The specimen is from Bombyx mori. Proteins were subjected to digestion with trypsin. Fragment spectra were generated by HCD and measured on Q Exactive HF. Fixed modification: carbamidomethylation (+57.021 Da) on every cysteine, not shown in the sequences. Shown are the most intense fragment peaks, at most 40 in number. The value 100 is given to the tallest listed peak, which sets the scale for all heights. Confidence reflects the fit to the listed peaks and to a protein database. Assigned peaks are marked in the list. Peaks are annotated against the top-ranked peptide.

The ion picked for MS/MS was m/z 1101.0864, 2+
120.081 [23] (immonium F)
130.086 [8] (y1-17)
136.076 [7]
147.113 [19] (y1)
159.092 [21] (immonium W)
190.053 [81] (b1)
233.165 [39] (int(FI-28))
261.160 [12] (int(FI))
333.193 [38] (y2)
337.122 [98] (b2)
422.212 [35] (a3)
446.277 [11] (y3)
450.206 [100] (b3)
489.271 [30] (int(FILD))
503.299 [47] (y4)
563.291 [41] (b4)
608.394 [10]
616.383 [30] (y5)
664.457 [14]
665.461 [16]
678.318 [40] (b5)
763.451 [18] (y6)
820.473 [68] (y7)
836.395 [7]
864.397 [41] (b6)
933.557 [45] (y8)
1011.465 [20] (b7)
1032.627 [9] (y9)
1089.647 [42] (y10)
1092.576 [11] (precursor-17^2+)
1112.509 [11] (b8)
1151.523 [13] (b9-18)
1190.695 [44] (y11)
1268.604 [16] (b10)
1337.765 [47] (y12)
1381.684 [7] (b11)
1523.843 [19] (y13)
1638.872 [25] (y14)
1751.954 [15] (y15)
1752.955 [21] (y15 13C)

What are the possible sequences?
(+42.01)-M(+15.99)FILDWFTGVLGFLGLWK
Probability: 0.99
Other possibilities: none in contention

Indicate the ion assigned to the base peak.
m/z 450.206 is b3: the first 3 residues (MFI), charge 1+.

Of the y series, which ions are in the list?
y1, y2, y3, y4, y5, y6, y7, y8, y9, y10, y11, y12, y13, y14 and y15.

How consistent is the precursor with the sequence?
m/z calculated: 1101.0788. Resulting error: +6.9 ppm.

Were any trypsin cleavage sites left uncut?
Missed sites: 0.